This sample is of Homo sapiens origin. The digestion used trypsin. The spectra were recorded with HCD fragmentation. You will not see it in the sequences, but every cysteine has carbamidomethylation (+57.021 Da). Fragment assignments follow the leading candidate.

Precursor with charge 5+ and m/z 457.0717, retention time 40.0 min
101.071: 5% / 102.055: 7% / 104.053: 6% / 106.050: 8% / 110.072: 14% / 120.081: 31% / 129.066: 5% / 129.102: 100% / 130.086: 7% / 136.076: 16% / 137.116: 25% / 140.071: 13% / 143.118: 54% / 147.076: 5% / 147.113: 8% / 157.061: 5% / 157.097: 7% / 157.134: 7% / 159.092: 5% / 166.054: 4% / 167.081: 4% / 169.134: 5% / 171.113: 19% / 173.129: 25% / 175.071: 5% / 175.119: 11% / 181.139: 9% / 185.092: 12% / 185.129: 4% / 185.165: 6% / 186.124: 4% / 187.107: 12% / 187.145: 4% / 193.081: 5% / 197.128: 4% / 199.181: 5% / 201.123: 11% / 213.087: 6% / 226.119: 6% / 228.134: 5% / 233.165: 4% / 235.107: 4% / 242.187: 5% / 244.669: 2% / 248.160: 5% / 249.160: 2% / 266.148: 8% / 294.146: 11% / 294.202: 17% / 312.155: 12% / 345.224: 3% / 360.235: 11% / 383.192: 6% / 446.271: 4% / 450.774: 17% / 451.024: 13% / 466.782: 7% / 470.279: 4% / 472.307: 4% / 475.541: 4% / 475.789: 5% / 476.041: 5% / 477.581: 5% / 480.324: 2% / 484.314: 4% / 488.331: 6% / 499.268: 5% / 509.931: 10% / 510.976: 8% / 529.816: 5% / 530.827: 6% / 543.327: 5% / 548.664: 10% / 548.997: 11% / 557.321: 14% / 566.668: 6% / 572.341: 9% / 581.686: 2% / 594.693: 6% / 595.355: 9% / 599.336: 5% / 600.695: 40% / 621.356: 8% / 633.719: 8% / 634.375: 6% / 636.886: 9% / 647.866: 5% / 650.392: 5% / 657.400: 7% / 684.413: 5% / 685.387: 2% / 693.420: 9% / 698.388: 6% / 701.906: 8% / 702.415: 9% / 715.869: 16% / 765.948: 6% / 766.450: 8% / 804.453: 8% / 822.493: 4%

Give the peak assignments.
147.113 y1 +K | 248.160 y2 +T | 804.453 y9 | 466.782 y10++ +K | 530.827 y11++ +K | 595.355 y12++ +E | 701.906 y14++ +NV | 765.948 y15++ +K | 510.976 y15+++ | 822.493 y16++ +I | 548.664 y16+++ | 581.686 y17+++ +V | 600.695 y18+++ +G | 633.719 y19+++ +V | 657.400 y20+++ +A | 213.087 b2 +[Gln->pyro-Glu]-QT | 312.155 b3 +V | 383.192 b4 +A | 129.102 y1-H2O | 130.086 y1-NH3 | 294.146 b3-H2O | 185.092 a2 | 228.134 int(AVG) | 101.071 Imm-Q | 102.055 Imm-E | 548.997 y16+++ isotope | 766.450 y15++ isotope

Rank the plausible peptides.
{"[Gln->pyro-Glu]-QTVAVGVIKNVEKKSGGAGKVTK": 0.99}

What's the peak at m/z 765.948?
m/z 765.948 is labelled y15++, which refers to the last 15 residues (KNVEKKSGGAGKVTK), charge 2+.

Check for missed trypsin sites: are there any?
4: after K9, K13, K14 and K20.

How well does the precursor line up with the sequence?
m/z calculated: 457.0706. Resulting error: +2.4 ppm.